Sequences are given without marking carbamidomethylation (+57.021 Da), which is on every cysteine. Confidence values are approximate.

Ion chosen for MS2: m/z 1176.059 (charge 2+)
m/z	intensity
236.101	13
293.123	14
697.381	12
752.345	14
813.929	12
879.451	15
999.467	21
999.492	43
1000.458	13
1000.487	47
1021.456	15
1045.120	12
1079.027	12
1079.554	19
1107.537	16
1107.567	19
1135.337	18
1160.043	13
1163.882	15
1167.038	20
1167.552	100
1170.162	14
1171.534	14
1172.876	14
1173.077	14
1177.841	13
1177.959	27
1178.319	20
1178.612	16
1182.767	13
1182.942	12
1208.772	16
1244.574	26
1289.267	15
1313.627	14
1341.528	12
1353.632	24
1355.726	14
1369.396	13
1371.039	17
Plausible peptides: no peptide assigned

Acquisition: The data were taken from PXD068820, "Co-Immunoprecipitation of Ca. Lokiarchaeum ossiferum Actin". Source species: Candidatus Lokiarchaeum ossiferum. Recorded for this sample: material: formaldehyde-crosslinked cell lysate; treatment: anti-Lokiactin antibody pull-down; extract: immunoprecipitation, on-bead digest. enzyme=trypsin. Which instrument? timsTOF HT.